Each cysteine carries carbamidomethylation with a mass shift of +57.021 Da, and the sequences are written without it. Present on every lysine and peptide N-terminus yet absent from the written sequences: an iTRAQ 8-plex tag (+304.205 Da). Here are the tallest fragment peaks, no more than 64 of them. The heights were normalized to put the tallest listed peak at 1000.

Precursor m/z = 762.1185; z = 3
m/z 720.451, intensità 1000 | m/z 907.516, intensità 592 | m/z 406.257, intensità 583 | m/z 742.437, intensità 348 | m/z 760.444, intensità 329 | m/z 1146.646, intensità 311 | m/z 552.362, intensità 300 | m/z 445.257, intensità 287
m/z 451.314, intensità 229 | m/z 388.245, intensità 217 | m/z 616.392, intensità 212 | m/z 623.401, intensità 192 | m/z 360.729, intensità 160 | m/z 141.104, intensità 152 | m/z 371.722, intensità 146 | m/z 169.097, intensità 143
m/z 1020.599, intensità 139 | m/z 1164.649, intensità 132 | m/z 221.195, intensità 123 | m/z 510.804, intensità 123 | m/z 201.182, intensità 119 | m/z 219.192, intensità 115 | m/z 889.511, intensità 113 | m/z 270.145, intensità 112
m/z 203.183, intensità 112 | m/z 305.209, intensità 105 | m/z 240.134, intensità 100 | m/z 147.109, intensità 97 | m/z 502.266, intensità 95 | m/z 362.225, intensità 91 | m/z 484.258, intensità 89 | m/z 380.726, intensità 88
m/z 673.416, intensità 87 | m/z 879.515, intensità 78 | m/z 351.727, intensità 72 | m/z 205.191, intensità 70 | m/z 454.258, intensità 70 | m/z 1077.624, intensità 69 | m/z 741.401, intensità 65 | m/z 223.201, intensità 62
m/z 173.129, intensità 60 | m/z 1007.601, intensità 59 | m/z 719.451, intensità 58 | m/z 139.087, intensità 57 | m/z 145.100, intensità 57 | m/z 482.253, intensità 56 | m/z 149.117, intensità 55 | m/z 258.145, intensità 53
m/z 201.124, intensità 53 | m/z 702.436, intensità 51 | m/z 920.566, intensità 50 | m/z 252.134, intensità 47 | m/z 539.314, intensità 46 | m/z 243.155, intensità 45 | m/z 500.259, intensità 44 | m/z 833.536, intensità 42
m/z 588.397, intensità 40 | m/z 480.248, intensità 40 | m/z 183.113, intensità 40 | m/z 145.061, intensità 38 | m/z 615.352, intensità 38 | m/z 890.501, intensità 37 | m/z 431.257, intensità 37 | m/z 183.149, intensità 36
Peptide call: TPIGSFLGSLSSLPATK
Match confidence: 99%
Not ruled out: nothing close
Modifications: only the fixed ones
Chemical formula: C90[13C]14H174N24[15N]2O30
Precursor mass error: +1.6 ppm
Backbone bonds with an ion: 15 of 16
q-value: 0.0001
Protein match: Acetyl-CoA acetyltransferase, mitochondrial (ACAT1, A0A8C2RP62)
Protein's organism: Capra hircus
Precursor neutral mass: 2283.334 Da
Order not fixed by the main ion series: P2-I3
Explained peaks:
m/z 720.451, intensità 1000 = y4 | m/z 907.516, intensità 592 = b6 | m/z 406.257, intensità 583 = b1 | m/z 742.437, intensità 348 = b5-H2O | m/z 760.444, intensità 329 = b5 | m/z 1146.646, intensità 311 = b9-H2O | m/z 552.362, intensità 300 = y2 | m/z 445.257, intensità 287 = n/a
m/z 451.314, intensità 229 = y1 | m/z 388.245, intensità 217 = n/a | m/z 616.392, intensità 212 = b3 | m/z 623.401, intensità 192 = y3 | m/z 360.729, intensità 160 = y4++ | m/z 141.104, intensità 152 = n/a | m/z 371.722, intensità 146 = n/a | m/z 169.097, intensità 143 = PA internal
m/z 1020.599, intensità 139 = b7 | m/z 1164.649, intensità 132 = b9 | m/z 221.195, intensità 123 = n/a | m/z 510.804, intensità 123 = n/a | m/z 201.182, intensità 119 = n/a | m/z 219.192, intensità 115 = n/a | m/z 889.511, intensità 113 = b6-H2O | m/z 270.145, intensità 112 = PAT internal
m/z 203.183, intensità 112 = n/a | m/z 305.209, intensità 105 = intact tag | m/z 240.134, intensità 100 = IGS-H2O internal | m/z 147.109, intensità 97 = n/a | m/z 502.266, intensità 95 = PIGSF internal | m/z 362.225, intensità 91 = n/a | m/z 484.258, intensità 89 = n/a | m/z 380.726, intensità 88 = n/a
m/z 673.416, intensità 87 = b4 | m/z 879.515, intensità 78 = a6 | m/z 351.727, intensità 72 = y4-H2O++ | m/z 205.191, intensità 70 = n/a | m/z 454.258, intensità 70 = n/a | m/z 1077.624, intensità 69 = b8 | m/z 741.401, intensità 65 = n/a | m/z 223.201, intensità 62 = n/a
m/z 173.129, intensità 60 = SL-CO internal | m/z 1007.601, intensità 59 = y7 | m/z 719.451, intensità 58 = n/a | m/z 139.087, intensità 57 = n/a | m/z 145.100, intensità 57 = n/a | m/z 482.253, intensità 56 = n/a | m/z 149.117, intensità 55 = n/a | m/z 258.145, intensità 53 = IGS internal
m/z 201.124, intensità 53 = SL internal | m/z 702.436, intensità 51 = y4-H2O | m/z 920.566, intensità 50 = y6 | m/z 252.134, intensità 47 = PAT-H2O internal | m/z 539.314, intensità 46 = n/a | m/z 243.155, intensità 45 = n/a | m/z 500.259, intensità 44 = n/a | m/z 833.536, intensità 42 = y5
m/z 588.397, intensità 40 = a3 | m/z 480.248, intensità 40 = n/a | m/z 183.113, intensità 40 = SL-H2O internal | m/z 145.061, intensità 38 = GS internal | m/z 615.352, intensità 38 = n/a | m/z 890.501, intensità 37 = n/a | m/z 431.257, intensità 37 = n/a | m/z 183.149, intensità 36 = n/a

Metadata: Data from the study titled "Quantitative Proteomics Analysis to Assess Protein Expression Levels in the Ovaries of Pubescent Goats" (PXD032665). This one is from Capra hircus. The sample: strain: Anhui white goat; material: ovary; itraq mix: prepubertal and pubertal ovaries. The proteins were cleaved with trypsin. The instrument used was Q Exactive HF.